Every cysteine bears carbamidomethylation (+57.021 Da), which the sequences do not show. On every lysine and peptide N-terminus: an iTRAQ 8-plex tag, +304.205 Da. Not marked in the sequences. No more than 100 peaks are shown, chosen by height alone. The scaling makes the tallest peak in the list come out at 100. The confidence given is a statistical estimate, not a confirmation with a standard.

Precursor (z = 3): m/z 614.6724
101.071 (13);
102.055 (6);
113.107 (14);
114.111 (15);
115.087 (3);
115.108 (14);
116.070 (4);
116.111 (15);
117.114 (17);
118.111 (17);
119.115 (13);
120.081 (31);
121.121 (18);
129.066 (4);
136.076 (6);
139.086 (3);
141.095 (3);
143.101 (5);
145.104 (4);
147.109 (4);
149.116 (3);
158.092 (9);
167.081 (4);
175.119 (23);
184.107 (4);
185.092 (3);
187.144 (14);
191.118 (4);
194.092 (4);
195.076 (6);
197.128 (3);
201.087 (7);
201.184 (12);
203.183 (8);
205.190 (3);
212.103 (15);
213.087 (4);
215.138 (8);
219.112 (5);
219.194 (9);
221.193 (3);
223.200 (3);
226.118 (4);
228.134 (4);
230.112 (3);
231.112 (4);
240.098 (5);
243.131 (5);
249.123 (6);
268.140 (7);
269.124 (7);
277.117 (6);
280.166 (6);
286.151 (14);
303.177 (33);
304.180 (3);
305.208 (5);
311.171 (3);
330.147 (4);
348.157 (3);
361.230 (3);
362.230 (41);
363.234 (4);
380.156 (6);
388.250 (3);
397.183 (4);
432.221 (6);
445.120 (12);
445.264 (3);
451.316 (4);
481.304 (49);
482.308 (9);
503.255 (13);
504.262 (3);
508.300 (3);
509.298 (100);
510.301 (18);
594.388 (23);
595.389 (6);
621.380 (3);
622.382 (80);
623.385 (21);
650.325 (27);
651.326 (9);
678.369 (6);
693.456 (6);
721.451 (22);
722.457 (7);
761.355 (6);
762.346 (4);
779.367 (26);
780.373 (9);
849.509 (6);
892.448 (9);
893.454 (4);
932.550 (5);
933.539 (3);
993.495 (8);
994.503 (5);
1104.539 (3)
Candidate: GFLVQTIEFAEQR [very high, 99%]
Elemental formula: C77[13C]7H132N21[15N]O24
Calculated monoisotopic mass: 1840.9990 Da
Precursor error: -2.0 ppm
Explained intensity: 80%
Backbone bonds with an ion: 12 of 12
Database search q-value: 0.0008
Protein: Poly [ADP-ribose] polymerase (Parp8, F1M9T2)
Measured neutral mass: 1840.995 Da
Residues whose order the peaks leave open: none
Assignments: imm Q = 101.071, imm E = 102.055, tag reporter = 113.107, tag reporter = 114.111, tag reporter = 115.108, tag reporter = 116.111, tag reporter = 117.114, tag reporter = 118.111, tag reporter = 119.115, tag reporter = 121.121, y1-NH3 = 158.092, y1 = 175.119, int(TI-CO) = 187.144, int(FA-CO) = 191.118, int(TI-H2O) = 197.128, int(AE) = 201.087, int(QT-H2O) = 212.103, int(TI) = 215.138, int(FA) = 219.112, int(VQ) = 228.134, int(QT) = 230.112, int(IE) = 243.131, int(EF-CO) = 249.123, int(EF) = 277.117, y2-NH3 = 286.151, y2 = 303.177, y2 iso1 = 304.180, whole tag = 305.208, int(EFA-H2O) = 330.147, int(EFA) = 348.157, b1 = 362.230, b1 iso1 = 363.234, y3 = 432.221, a2 = 481.304, a2 iso1 = 482.308, y4 = 503.255, y4 iso1 = 504.262, b2 = 509.298, b2 iso1 = 510.301, a3 = 594.388, a3 iso1 = 595.389, b3 = 622.382, b3 iso1 = 623.385, y5 = 650.325, y5 iso1 = 651.326, a4 = 693.456, b4 = 721.451, b4 iso1 = 722.457, y6-H2O = 761.355, y6-NH3 = 762.346, y6 = 779.367, y6 iso1 = 780.373, b5 = 849.509, y7 = 892.448, y7 iso1 = 893.454, b6-H2O = 932.550, b6-NH3 = 933.539, y8 = 993.495, y8 iso1 = 994.503, y9-NH3 = 1104.539

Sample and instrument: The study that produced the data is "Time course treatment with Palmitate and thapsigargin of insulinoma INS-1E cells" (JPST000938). The biological source of the sample is Rattus rattus. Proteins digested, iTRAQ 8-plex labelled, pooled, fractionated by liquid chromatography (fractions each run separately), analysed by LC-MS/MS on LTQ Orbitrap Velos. Sample conditions: material: INS-1E insulinoma cells; strain: INS-1E. Digested with trypsin. The instrument was LTQ Orbitrap Velos, and the fragmentation method was HCD.